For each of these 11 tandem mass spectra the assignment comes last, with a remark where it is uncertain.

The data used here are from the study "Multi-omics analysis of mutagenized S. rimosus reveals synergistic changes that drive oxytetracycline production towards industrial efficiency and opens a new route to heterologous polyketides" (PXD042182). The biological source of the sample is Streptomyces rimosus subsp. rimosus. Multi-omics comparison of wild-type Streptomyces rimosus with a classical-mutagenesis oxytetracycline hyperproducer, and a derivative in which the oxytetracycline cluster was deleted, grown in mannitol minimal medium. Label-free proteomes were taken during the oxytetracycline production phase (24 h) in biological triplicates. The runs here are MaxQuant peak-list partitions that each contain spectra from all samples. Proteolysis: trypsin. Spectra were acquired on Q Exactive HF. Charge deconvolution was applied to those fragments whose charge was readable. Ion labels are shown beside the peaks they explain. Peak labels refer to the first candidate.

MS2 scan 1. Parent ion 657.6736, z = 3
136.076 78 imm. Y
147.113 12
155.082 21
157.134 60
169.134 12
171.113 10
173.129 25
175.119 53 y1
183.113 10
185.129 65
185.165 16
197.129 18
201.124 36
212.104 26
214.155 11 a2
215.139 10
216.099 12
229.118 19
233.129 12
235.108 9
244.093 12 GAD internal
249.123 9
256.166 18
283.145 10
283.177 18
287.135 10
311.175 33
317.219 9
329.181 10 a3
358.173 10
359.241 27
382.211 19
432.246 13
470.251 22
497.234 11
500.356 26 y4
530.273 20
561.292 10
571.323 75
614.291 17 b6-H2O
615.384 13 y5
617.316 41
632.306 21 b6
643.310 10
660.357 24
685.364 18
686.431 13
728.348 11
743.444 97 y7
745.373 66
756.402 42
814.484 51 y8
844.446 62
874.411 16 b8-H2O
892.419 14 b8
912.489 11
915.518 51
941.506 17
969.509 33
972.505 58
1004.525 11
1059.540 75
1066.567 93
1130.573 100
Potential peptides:
#1 QIDFAGPYYTAGADLLVR selected as M+1, probability 0.99

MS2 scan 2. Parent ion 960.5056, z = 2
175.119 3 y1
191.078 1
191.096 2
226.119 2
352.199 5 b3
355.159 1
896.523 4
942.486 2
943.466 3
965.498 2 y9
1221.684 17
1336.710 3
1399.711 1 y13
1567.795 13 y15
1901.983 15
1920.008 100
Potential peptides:
#1 TLHPASYIAPAAPGHPYR selected as M+1, probability 0.60

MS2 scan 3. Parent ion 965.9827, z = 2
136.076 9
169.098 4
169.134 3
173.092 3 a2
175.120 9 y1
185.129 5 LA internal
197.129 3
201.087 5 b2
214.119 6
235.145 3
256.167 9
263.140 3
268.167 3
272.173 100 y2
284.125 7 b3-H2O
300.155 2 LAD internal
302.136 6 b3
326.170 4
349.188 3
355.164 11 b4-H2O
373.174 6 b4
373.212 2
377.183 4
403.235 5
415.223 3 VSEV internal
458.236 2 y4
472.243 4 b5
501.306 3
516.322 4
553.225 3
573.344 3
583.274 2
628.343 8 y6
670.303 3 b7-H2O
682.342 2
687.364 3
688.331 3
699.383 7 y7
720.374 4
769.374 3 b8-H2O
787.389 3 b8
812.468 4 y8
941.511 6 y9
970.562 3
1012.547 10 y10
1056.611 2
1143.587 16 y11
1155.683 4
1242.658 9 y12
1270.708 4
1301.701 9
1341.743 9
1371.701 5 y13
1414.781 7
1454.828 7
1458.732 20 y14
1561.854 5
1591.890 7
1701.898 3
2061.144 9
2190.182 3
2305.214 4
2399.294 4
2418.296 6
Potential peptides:
#1 AETAVSEVMAELAGLADPR selected as M+1, probability 0.99

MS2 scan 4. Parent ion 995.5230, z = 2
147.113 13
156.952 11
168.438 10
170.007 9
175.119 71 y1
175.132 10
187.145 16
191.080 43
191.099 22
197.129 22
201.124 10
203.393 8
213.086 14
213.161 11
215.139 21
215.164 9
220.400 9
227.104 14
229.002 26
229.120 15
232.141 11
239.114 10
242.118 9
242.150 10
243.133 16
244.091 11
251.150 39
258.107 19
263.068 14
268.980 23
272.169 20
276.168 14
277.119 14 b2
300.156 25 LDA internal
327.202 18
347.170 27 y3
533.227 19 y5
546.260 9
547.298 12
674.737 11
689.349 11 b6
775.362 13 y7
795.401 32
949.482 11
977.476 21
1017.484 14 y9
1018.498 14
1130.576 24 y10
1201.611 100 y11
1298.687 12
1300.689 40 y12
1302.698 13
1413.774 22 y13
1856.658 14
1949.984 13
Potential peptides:
#1 EFLDALVALELLEADGDR selected as M+1, probability 0.90

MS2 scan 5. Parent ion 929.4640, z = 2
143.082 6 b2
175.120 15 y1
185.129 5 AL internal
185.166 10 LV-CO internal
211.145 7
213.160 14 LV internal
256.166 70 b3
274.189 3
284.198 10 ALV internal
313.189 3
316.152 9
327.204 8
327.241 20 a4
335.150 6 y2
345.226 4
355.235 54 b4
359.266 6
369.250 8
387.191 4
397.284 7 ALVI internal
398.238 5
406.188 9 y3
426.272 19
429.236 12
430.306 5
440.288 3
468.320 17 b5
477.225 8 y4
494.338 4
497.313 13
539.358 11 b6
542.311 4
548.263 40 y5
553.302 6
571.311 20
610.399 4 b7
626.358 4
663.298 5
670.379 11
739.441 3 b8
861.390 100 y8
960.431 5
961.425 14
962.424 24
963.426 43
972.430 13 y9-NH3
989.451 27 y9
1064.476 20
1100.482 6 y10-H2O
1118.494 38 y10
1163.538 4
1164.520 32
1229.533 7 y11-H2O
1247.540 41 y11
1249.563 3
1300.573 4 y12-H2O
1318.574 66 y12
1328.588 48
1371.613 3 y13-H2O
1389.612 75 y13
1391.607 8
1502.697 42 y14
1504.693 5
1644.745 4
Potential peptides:
#1 AALVIAAEEQPTDAAAC[+57.0215]R selected as M+1, probability 0.99

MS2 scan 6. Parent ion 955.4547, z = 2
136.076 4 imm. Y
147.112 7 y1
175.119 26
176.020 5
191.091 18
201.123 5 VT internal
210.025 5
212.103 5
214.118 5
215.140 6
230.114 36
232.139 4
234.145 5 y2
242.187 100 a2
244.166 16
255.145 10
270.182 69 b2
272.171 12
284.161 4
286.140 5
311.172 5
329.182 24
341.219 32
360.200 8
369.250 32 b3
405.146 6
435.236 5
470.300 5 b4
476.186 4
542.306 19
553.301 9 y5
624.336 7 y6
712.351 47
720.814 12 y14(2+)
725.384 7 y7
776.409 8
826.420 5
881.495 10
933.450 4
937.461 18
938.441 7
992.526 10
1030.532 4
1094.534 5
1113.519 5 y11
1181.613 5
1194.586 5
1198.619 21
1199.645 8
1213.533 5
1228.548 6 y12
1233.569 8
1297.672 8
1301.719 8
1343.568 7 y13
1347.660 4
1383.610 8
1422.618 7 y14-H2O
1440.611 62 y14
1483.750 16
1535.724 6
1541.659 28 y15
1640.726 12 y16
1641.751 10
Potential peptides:
#1 [+57.0215]-VIVTPDDGSDETAYGVSK, probability 0.65

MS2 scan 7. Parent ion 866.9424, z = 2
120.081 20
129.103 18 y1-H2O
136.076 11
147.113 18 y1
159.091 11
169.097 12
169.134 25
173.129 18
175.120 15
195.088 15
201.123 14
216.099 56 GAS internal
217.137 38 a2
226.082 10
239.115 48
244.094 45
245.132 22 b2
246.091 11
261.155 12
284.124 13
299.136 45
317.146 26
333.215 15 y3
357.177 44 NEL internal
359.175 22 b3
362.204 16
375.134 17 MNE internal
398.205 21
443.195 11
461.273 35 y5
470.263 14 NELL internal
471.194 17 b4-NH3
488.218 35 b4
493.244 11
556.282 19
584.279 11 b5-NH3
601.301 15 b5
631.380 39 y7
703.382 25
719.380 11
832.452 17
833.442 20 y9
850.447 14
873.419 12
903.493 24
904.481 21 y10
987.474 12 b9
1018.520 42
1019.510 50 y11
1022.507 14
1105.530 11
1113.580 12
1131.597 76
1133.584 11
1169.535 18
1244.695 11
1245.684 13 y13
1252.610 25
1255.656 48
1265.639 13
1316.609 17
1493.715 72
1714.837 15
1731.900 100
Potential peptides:
#1 LMNELLDASN[+0.9840]GLGASVK, probability 0.55
#2 LMNELLDASNGLGASVK selected as M+1, probability 0.30
The extra dalton could be deamidation or an isotope peak.

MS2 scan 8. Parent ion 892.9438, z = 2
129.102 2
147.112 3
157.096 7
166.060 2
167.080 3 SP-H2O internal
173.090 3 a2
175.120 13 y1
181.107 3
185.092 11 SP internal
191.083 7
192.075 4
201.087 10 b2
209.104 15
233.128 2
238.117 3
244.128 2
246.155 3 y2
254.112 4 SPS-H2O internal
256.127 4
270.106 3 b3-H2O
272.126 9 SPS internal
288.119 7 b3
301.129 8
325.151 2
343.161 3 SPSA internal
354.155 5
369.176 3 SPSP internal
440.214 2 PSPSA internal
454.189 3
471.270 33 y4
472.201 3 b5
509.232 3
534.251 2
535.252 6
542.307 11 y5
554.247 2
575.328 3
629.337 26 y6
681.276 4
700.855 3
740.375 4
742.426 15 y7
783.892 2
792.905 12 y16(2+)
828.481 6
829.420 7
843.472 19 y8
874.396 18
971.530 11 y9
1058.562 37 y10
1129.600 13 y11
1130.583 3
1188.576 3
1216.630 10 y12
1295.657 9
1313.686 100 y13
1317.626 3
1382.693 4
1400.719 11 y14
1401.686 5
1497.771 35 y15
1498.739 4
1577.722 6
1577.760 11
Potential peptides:
#1 AESPSPSASQTLSAPQAR, probability 0.99

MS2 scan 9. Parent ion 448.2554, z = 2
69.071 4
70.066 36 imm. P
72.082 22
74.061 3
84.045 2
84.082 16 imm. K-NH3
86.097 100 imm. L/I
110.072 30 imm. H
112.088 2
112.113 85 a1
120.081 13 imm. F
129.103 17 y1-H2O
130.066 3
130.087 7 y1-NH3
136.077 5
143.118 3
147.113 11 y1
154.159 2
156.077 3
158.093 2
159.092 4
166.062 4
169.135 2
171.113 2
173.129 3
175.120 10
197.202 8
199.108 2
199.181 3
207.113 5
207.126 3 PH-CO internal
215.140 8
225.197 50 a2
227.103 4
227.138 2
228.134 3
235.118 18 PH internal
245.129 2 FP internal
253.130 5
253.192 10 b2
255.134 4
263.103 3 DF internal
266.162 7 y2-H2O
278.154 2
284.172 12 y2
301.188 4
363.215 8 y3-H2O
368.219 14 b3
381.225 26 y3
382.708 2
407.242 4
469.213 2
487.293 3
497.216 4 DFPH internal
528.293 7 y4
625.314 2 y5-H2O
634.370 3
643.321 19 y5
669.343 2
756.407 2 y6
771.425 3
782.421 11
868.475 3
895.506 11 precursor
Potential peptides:
#1 [+26.0157]-ILDFPHK, probability 0.85

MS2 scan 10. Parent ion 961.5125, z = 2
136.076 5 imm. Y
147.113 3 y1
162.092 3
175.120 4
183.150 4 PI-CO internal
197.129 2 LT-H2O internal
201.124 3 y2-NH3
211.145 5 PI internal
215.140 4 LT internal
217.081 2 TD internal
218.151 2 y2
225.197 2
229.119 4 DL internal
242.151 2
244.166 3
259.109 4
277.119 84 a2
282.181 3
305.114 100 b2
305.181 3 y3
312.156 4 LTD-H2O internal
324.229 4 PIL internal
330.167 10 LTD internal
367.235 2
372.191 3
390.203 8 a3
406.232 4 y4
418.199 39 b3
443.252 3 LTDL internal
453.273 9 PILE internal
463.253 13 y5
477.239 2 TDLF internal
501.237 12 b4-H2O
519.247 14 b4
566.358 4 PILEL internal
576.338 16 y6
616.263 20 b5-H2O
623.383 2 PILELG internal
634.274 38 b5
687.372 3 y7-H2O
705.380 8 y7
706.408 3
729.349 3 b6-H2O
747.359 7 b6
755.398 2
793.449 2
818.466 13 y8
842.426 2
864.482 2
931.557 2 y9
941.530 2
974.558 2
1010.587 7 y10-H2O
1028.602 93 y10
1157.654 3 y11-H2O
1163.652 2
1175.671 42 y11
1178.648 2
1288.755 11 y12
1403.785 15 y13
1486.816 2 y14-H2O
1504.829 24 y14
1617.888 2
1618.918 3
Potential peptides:
#1 [+26.0157]-DYLTDLFPILELGTSAK, probability 0.90

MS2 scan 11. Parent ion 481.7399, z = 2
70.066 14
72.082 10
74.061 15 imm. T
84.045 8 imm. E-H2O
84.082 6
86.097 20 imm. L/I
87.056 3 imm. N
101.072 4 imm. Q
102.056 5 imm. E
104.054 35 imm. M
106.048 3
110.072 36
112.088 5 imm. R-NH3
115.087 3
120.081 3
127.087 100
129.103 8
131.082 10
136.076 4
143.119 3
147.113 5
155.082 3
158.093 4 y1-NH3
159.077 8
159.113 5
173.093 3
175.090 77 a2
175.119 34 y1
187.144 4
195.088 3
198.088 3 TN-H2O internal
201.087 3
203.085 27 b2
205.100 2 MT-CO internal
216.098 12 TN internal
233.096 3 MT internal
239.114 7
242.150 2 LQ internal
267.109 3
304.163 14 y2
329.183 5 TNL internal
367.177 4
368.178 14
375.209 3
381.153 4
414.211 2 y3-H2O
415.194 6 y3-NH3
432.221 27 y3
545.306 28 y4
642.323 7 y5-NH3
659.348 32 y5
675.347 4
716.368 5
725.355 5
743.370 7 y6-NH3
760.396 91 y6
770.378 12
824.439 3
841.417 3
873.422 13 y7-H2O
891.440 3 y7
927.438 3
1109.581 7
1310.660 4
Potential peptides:
#1 AMTNLQER, probability 0.99